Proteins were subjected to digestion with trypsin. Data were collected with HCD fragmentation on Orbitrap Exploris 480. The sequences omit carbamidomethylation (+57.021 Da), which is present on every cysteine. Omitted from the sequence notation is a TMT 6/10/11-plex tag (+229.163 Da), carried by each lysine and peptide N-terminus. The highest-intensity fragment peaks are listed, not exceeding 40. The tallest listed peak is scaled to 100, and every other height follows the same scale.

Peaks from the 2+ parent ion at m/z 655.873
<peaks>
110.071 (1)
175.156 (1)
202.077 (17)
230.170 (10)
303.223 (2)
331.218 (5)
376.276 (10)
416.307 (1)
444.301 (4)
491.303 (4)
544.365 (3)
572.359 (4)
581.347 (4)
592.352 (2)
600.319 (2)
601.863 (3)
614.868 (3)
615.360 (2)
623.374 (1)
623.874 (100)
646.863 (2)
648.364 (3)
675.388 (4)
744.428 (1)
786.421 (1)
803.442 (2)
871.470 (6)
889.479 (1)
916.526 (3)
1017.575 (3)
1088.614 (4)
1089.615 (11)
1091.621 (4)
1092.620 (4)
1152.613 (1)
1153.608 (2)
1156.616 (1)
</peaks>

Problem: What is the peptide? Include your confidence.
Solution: TLQM[Oxidation]TDK (0.99)

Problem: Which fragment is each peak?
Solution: intact tag at 230.170, a1 at 303.223, b1 at 331.218, y1 at 376.276, a2 at 416.307, b2 at 444.301, y2 at 491.303, a3 at 544.365, b3 at 572.359, y3 at 592.352, precursor-CH4SO^2 at 623.874, precursor-H2O^2 at 646.863, y4-CH4SO at 675.388, y5-CH4SO at 803.442, b6-CH4SO at 871.470, y6-CH4SO at 916.526

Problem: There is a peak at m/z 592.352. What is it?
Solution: You are looking at y3 at m/z 592.352, which corresponds to the last 3 residues (TDK), charge 1+.

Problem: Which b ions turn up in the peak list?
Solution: b1, b2 and b3.